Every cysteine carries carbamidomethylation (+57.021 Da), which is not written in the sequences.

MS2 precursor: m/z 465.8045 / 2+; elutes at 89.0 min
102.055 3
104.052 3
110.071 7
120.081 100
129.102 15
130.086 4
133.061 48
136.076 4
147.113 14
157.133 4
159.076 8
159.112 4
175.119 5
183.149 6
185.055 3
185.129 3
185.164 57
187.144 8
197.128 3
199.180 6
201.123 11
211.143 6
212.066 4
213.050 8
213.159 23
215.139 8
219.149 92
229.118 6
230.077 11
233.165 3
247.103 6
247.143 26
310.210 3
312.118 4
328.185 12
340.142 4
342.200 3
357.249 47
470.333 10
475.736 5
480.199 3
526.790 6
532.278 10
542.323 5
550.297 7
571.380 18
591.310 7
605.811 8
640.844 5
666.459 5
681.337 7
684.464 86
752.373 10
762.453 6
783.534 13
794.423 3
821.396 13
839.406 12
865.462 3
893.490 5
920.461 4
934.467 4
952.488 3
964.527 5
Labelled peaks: immonium F at 120.081, y1-H2O at 129.102, y1-NH3 at 130.086, y1 at 147.113, int(LP-CO) at 183.149, int(LT-CO) at 187.144, int(LT-H2O) at 197.128, int(LP) at 211.143, int(LT) at 215.139, a2 at 219.149, b2 at 247.143, y3 at 357.249, y4 at 470.333, y5 at 571.380, y6-H2O at 666.459, y6 at 684.464, y7 at 783.534
Best match: FVLTLPIK - confident
Modifications: none; Share of listed intensity explained: 54%; Measured neutral mass: 929.594 Da
Likely co-fragmented peptide: VLDLIAHMASVNN, charge 3, m/z 466.25; its peaks: y1 at 133.061, b2 at 213.159, y2 at 247.103, b3 at 328.185, b7 at 762.453, b8 at 893.490, b9 at 964.527

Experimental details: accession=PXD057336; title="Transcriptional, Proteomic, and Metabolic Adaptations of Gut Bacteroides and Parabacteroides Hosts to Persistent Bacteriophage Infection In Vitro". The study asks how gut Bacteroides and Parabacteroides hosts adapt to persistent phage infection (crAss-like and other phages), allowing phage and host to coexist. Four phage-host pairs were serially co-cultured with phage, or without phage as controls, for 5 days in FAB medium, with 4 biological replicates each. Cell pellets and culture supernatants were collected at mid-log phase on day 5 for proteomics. The sample was digested using trypsin. Fragmentation by HCD; spectra measured on Orbitrap Exploris 480.